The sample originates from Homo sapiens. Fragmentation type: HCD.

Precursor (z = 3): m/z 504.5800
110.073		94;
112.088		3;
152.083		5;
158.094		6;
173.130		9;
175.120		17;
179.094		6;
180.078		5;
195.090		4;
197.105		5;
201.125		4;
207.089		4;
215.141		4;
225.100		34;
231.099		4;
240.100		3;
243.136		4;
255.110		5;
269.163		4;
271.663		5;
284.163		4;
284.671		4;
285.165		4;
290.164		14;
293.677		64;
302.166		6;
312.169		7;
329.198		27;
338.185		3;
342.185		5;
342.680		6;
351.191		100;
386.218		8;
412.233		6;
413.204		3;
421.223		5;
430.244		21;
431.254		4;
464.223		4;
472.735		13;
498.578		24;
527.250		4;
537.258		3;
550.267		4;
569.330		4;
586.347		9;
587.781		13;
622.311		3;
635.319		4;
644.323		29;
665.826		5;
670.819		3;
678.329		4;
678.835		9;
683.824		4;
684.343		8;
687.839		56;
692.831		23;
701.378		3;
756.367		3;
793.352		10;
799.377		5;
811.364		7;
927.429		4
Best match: HSLTEQDDRTPGR
Certainty: 99%
Modifications: none
Chemical formula: C60H98N22O24
Matched intensity: 84%
Bonds covered: 10 of 12
Ions assigned:
y1	175.120
y3	329.198
y4	430.244
y5	586.347
y5++	293.677
y6	701.378
y6++	351.191
y8++	472.735
y9++	537.258
y10++	587.781
y11++	644.323
y12++	687.839
b2	225.100
b3	338.185
b7	811.364
y1-NH3	158.094
y3-NH3	312.169
y4-H2O	412.233
y5-H2O++	284.671
y5-NH3++	285.165
y6-NH3	684.343
y6-H2O++	342.185
y6-NH3++	342.680
y7-NH3	799.377
y8-NH3	927.429
y8-NH3++	464.223
y11-H2O++	635.319
y12-H2O++	678.835
b2-H2O	207.089
b4-H2O	421.223
b5-H2O	550.267
b6-H2O	678.329
b7-H2O	793.352
a2	197.105
precursor-H2O+++	498.578
precursor++	756.367
int(SL-CO)	173.130
int(SL)	201.125
int(LT)	215.141
int(TE)	231.099
Imm-H	110.073
Imm-R-NH3	112.088